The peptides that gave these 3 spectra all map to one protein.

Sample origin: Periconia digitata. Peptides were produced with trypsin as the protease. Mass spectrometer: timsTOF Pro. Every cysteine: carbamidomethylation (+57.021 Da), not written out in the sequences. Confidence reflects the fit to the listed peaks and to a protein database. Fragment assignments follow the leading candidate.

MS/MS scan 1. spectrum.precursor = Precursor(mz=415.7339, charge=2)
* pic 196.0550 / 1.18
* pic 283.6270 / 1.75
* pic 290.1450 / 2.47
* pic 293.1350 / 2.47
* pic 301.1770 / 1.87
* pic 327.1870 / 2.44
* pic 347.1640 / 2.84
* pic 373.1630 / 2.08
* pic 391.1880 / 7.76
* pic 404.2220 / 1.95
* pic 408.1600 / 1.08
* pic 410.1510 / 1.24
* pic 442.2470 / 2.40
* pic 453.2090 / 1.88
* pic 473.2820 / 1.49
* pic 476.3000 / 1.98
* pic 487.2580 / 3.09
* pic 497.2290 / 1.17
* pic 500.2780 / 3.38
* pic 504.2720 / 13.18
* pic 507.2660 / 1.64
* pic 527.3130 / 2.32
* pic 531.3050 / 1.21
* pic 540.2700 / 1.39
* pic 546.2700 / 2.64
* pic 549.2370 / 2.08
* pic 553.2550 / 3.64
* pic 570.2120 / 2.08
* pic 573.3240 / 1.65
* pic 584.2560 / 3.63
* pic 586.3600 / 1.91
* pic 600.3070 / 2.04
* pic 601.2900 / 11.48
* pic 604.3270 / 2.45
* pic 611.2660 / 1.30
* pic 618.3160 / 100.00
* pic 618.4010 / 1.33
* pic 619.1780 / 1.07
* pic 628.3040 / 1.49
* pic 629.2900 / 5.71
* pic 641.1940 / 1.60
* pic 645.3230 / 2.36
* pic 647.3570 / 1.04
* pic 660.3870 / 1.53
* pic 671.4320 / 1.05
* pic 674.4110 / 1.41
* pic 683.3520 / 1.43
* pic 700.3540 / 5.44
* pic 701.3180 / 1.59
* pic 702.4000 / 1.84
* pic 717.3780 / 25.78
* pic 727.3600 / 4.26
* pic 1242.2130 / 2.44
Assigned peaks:
290.1450,y(2)
391.1880,y(3)
504.2720,y(4)
618.3160,y(5)
717.3780,y(6)
487.2580,y(4)-NH3
600.3070,y(5)-H2O
601.2900,y(5)-NH3
700.3540,y(6)-NH3
Candidate peptides:
1. LVNLTDR | almost certain, 99%

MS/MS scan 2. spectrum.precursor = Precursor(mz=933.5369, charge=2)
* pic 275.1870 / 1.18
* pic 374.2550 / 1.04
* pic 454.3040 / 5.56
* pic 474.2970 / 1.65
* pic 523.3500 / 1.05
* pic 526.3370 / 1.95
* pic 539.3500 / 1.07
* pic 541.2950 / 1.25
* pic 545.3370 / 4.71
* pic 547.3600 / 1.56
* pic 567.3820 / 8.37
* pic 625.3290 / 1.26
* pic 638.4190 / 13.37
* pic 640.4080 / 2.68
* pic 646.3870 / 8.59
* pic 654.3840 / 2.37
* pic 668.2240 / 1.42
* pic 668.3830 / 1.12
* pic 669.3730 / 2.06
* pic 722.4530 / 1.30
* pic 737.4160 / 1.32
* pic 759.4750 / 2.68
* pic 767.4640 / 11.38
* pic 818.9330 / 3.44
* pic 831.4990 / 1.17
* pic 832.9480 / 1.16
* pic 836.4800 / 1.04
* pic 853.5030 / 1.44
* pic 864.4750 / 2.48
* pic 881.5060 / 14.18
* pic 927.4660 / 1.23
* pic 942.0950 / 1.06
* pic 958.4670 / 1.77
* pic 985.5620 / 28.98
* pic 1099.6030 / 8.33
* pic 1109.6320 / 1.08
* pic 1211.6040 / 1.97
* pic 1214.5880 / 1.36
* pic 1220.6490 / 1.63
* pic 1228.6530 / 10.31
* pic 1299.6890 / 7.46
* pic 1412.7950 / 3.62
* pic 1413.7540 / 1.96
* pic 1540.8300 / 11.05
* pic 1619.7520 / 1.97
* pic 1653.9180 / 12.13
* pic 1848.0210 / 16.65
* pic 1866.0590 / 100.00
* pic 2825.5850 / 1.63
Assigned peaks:
474.2970,y(4)
545.3370,y(5)
646.3870,y(6)
759.4750,y(7)
985.5620,y(9)
1099.6030,y(10)
1228.6530,y(11)
1299.6890,y(12)
1412.7950,y(13)
1540.8300,y(14)
1653.9180,y(15)
454.3040,b(4)
567.3820,b(5)
638.4190,b(6)
767.4640,b(7)
881.5060,b(8)
541.2950,y(10)-H2O++
1211.6040,y(11)-NH3
818.9330,y(15)-NH3++
864.4750,b(8)-NH3
1866.0590,precursor
Candidate peptides:
1. LVLQLAENPEITATVVR | almost certain, 99%

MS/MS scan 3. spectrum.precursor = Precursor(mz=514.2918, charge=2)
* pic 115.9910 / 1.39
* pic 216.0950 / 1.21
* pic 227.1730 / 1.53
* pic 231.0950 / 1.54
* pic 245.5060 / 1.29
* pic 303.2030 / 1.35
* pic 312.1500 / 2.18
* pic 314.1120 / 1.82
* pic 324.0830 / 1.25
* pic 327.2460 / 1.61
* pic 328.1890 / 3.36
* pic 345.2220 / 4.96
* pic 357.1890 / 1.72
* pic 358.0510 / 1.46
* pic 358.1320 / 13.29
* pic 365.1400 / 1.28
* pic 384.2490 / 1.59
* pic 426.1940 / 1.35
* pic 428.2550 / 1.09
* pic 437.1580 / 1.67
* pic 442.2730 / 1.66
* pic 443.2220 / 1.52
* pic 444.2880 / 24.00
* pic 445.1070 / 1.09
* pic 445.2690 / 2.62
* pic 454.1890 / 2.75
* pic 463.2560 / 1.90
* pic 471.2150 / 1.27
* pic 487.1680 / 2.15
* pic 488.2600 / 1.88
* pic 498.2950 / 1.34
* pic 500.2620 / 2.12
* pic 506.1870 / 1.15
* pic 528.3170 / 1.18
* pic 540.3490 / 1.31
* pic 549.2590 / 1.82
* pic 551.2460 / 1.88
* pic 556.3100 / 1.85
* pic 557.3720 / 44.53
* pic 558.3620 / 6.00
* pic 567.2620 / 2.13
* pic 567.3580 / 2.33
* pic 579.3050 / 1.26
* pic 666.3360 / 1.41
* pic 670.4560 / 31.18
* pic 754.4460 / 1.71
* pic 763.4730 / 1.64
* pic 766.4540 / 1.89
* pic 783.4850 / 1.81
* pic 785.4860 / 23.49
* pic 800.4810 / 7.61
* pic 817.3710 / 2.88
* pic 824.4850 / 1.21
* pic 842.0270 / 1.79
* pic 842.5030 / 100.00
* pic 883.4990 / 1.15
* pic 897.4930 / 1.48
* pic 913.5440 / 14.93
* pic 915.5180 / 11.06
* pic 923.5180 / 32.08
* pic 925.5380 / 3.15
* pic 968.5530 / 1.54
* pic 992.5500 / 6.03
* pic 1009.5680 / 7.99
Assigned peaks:
345.2220,y(3)
444.2880,y(4)
557.3720,y(5)
670.4560,y(6)
785.4860,y(7)
842.5030,y(8)
913.5440,y(9)
358.1320,b(4)
471.2150,b(5)
328.1890,y(3)-NH3
540.3490,y(5)-NH3
824.4850,y(8)-H2O
454.1890,b(5)-NH3
666.3360,b(7)-NH3
443.2220,a(5)
227.1730,int(LI)
Candidate peptides:
1. NAGDLIVLGR | almost certain, 99%

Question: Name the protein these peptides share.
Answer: Cation/H+ exchanger transmembrane domain-containing protein (PDIGIT_LOCUS10879, A0A9W4ULA0).

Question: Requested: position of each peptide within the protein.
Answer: LVNLTDR (544-550), LVLQLAENPEITATVVR (721-737), NAGDLIVLGR (822-831).

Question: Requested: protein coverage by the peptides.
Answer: Covered: 34 of 883 residues = 4%.